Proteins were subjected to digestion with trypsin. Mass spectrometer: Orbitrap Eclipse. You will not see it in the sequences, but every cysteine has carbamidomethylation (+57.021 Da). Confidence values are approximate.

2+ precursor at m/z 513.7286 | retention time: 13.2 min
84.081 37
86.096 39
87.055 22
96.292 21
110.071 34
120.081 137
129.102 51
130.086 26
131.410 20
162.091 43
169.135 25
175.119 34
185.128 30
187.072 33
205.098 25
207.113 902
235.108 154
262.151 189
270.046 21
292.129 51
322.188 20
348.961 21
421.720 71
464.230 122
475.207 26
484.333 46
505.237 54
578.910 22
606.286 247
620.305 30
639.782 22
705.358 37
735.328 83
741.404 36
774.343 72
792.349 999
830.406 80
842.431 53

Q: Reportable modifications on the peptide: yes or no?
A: No reportable modification.

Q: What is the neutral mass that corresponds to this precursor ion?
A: From (m/z − 1.00728) × 2 we get 1025.443 Da.

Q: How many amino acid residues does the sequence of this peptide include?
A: 9 residues.

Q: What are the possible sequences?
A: SFGETQDSR
Match confidence: 0.99

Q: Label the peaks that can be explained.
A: y1 = 175.119 | y2 = 262.151 | y4 = 505.237 | y5 = 606.286 | y6 = 735.328 | y7 = 792.349 | b2 = 235.108 | b3 = 292.129 | y7-18 = 774.343 | a2 = 207.113 | internal-GE = 187.072 | internal-FG = 205.098 | immonium F = 120.081